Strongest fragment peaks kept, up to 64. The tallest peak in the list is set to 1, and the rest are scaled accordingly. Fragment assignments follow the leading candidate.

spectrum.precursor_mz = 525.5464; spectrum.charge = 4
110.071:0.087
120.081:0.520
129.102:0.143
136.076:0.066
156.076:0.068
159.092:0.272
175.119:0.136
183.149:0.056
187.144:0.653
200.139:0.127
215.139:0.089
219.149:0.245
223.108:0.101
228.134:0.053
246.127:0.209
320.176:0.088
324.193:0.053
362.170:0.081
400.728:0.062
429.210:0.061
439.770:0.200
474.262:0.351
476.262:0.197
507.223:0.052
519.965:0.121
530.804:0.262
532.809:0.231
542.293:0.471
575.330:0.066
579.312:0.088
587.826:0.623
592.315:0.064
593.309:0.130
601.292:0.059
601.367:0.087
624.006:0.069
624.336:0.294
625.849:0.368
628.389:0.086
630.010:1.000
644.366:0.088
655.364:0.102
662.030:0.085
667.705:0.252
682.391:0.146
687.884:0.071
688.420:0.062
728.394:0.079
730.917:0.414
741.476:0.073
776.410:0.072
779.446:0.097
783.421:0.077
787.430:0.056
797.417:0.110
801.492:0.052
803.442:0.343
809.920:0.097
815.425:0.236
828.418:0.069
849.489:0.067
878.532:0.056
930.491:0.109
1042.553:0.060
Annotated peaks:
175.119  y(1) +R
628.389  y(5)
741.476  y(6) +I
878.532  y(7) +H
439.770  y(7)++
532.809  y(8)++ +W
625.849  y(9)++ +W
682.391  y(10)++ +L
730.917  y(11)++ +P
779.446  y(12)++ +P
519.965  y(12)+++
429.210  b(4)
542.293  b(5) +L
320.176  b(6)++ +P
849.489  b(8) +PL
120.081  b(2)-H2O++
110.071  immonium H
159.092  immonium W
Top hit: KQGDLPPLWWHIVTRPR
Estimated confidence: 0.99
Mods: none
Calculated monoisotopic mass: 2098.1588 Da
Precursor error: -1.1 ppm
Bond coverage: 10 of 16
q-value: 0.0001
From protein: NADH dehydrogenase [ubiquinone] 1 beta subcomplex subunit 9 (NDUFB9, Q02369)
Residues: 159-175
Neutral mass: 2098.156 Da
Order taken from the database: K1-D4, V13-P16

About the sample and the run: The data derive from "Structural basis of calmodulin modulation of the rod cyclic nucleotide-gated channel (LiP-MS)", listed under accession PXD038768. Taxon: Bos taurus. Experimental condition: material: rod outer segment membranes. Protein cleavage by trypsin. The measurements used Orbitrap Exploris 480 as the mass spectrometer and HCD for fragmentation.